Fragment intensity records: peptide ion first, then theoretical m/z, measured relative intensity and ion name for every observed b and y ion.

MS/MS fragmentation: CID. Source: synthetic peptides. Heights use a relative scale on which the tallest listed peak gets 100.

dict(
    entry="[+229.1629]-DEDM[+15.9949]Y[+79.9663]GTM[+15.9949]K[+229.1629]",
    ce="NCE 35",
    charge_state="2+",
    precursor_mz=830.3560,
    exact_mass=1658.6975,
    peaks=[(345.1971, 39, "b1"), (376.2757, 29, "y1"), (474.2397, 31, "b2"), (523.3112, 6, "y2"), (536.2263, 6, "y6^2"), (589.2667, 100, "b3"), (593.7398, 7, "y7^2"), (624.3588, 7, "y3"), (658.2610, 10, "y8^2"), (681.3802, 11, "y4"), (736.3021, 23, "b4"), (924.4099, 4, "y5"), (979.3317, 4, "b5"), (1036.3533, 5, "b6"), (1071.4453, 35, "y6"), (1137.4009, 9, "b7"), (1186.4723, 11, "y7"), (1284.4363, 8, "b8"), (1315.5149, 7, "y8")]
)

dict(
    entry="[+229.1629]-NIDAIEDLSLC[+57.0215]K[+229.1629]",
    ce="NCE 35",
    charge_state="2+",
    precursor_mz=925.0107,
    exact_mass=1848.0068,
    peaks=[(344.2131, 20, "b1"), (376.2757, 12, "y1"), (457.2972, 13, "b2"), (536.3064, 23, "y2"), (572.3242, 100, "b3"), (643.3613, 30, "b4"), (649.3904, 16, "y3"), (736.4225, 29, "y4"), (756.4453, 28, "b5"), (849.5065, 82, "y5"), (885.4879, 23, "b6"), (964.5335, 26, "y6"), (1000.5148, 76, "b7"), (1093.5760, 37, "y7"), (1113.5989, 16, "b8"), (1200.6310, 9, "b9"), (1206.6602, 17, "y8"), (1277.6973, 76, "y9"), (1313.7150, 3, "b10"), (1392.7242, 22, "y10"), (1473.7456, 5, "b11"), (1505.8082, 8, "y11")]
)

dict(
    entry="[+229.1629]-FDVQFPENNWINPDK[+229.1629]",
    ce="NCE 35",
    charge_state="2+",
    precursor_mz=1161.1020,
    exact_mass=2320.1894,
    peaks=[(376.2757, 58, "y1"), (377.2386, 10, "b1"), (491.3027, 9, "y2"), (492.2656, 73, "b2"), (588.3555, 75, "y3"), (591.3340, 26, "b3"), (702.3984, 43, "y4"), (719.3926, 76, "b4"), (728.3751, 3, "y10^2"), (801.9093, 1, "y11^2"), (815.4824, 21, "y5"), (866.4610, 100, "b5"), (963.5137, 2, "b6"), (1001.5618, 20, "y6"), (1092.5563, 22, "b7"), (1115.6046, 15, "y7"), (1206.5992, 13, "b8"), (1229.6476, 22, "y8"), (1320.6422, 12, "b9"), (1358.6902, 4, "y9"), (1455.7429, 98, "y10"), (1506.7214, 21, "b10"), (1602.8114, 33, "y11"), (1619.8055, 33, "b11"), (1730.8700, 6, "y12"), (1733.8485, 39, "b12"), (1829.9384, 18, "y13"), (1830.9012, 16, "b13"), (1944.9653, 2, "y14"), (1945.9282, 36, "b14")]
)